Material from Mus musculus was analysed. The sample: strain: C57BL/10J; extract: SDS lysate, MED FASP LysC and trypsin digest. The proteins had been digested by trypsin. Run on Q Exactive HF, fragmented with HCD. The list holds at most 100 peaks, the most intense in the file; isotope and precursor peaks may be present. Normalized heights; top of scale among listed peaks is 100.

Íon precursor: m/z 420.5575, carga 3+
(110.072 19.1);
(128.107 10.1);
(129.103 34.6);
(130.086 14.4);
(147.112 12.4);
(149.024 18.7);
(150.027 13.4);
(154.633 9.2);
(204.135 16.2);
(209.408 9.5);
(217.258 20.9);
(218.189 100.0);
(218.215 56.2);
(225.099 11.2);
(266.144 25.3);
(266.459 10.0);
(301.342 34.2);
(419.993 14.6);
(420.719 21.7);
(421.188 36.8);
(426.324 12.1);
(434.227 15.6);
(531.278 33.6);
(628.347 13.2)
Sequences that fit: {"VIRSDGTPTEGK": "90%"}
Modified residues: none
Elemental formula: C52H90N16O20
Precursor error: -0.8 ppm
Backbone bonds with an ion: 5 of 11
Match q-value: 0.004
Protein: THO complex subunit 5 homolog (Thoc5, Q8BKT7)
Position in protein: 13-24
Organism: Mus musculus
Order not fixed by the main ion series: V1-G6, T9-E10
Peak identities: y1-H2O (129.103); y5 (531.278); y5 2+ (266.144); y2 (204.135); y4 (434.227); y1-NH3 (130.086); b6 (628.347); y1 (147.112)